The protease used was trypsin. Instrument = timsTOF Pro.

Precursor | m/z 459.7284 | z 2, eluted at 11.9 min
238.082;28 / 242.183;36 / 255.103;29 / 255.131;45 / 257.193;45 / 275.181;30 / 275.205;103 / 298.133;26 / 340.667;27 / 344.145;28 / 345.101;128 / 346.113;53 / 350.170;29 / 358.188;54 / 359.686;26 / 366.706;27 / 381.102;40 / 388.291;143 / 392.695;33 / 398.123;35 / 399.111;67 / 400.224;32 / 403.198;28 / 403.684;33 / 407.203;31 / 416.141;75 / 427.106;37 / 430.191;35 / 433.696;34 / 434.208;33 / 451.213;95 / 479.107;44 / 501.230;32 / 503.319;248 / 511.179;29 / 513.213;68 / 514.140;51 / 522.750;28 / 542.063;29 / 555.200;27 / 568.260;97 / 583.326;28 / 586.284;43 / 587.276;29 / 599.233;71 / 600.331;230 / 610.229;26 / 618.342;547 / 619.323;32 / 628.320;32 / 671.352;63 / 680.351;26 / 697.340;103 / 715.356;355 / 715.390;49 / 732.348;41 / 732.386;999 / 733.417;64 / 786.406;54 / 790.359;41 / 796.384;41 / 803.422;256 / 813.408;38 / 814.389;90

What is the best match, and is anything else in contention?
1. DANDDLKK (prob. 99%)

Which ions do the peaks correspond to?
y6 732.386; y5 618.342; y6-NH3 715.356; y7 803.422; y4 503.319; y5-H2O 600.331; y3 388.291; NDD internal 345.101; y2 275.205; precursor-NH3++ 451.213; b4 416.141; b4-NH3 399.111; y6-NH3++ 358.188; y7-NH3 786.406; b5-NH3 514.140; b4-H2O 398.123; DDL internal 344.145

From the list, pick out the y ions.
y2, y3, y4, y5, y6 and y7.

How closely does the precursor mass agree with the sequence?
Against the calculated m/z of 459.7300, the error is -3.5 ppm.

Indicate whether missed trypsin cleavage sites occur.
missed=1; after K7.

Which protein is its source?
Ribosome-recycling factor (frr, B8GWS0), residues 137 to 144.